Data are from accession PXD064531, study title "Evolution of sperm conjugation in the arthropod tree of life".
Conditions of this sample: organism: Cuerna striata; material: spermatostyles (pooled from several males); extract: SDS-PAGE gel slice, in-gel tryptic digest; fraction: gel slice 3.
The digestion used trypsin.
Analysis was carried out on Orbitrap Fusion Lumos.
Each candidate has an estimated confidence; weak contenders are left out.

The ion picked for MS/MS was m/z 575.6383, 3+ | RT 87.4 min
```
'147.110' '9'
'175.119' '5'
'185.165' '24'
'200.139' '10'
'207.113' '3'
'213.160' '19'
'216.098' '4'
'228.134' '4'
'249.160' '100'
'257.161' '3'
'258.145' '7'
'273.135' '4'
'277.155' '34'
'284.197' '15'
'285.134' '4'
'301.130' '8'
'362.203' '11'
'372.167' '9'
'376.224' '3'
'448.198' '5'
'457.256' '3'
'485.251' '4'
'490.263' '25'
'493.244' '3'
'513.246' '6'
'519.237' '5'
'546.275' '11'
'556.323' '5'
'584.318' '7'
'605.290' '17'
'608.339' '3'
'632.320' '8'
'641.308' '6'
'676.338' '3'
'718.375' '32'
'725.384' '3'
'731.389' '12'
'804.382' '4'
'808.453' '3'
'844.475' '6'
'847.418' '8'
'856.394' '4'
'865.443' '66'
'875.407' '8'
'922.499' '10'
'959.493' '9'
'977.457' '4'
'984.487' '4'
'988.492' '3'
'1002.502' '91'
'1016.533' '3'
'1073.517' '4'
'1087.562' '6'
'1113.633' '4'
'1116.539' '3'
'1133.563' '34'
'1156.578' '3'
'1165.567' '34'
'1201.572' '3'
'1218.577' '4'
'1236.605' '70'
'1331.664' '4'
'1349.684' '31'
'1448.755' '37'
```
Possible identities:
- YIVIAYHFLN[Deamidated]GASQK, 99%
Elemental formula: C82H121N19O22
Monoisotopic mass: 1723.8934 Da
Matched intensity: 76%
Bond coverage: 10 of 14
Protein match: MICOS complex subunit (g.16532, A0A1B6GI54)
Protein positions: 178-192
Precursor neutral mass: 1723.893 Da
Matched peaks:
362.203	y(3)
490.263	y(5)
605.290	y(6)
718.375	y(7)
865.443	y(8)
1002.502	y(9)
1165.567	y(10)
1236.605	y(11)
1349.684	y(12)
1448.755	y(13)
277.155	b(2)
376.224	b(3)
257.161	y(2)-18
258.145	y(2)-17
984.487	y(9)-18
493.244	y(9)-17^2
249.160	a(2)
185.165	int IV-28
213.160	int IV
216.098	int SQ
273.135	int YH-28
284.197	int VIA
285.134	int HF
301.130	int YH
372.167	int AYH
448.198	int YHF
485.251	int IAYH
513.246	int HFLN[Deamidated]
519.237	int AYHF